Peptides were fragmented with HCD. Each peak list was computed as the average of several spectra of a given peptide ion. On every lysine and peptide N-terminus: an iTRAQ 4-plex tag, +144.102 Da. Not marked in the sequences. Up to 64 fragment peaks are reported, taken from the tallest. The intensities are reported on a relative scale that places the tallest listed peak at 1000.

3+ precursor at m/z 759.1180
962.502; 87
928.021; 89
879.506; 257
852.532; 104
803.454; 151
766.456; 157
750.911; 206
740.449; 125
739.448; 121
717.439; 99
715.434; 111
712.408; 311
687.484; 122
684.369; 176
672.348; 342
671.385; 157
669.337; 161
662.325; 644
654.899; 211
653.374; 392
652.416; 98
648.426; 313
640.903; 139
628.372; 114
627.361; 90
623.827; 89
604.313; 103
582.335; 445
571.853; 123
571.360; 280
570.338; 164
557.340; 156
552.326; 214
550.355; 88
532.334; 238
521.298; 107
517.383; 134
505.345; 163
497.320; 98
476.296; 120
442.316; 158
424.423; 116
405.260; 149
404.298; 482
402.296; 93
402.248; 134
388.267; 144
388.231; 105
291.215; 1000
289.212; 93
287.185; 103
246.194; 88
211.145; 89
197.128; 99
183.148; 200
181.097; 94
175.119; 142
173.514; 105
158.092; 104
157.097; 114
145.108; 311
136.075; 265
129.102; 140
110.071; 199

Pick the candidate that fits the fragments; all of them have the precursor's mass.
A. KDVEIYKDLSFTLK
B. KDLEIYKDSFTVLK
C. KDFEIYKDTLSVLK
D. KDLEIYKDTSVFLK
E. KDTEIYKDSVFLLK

A. b and y ions that find a matching peak: 9 for A, 3 for B, 3 for C, 3 for D and 4 for E.

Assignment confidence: 99%
Marked peaks:
m/z 291.215: y1
m/z 404.298: y2
m/z 145.108: tag ion
m/z 712.408: b8++
m/z 136.075: imm. Y
m/z 532.334: b2
m/z 654.899: b7++
m/z 505.345: y3
m/z 739.448: y5
m/z 852.532: y6
m/z 652.416: y4
m/z 928.021: b12-NH3++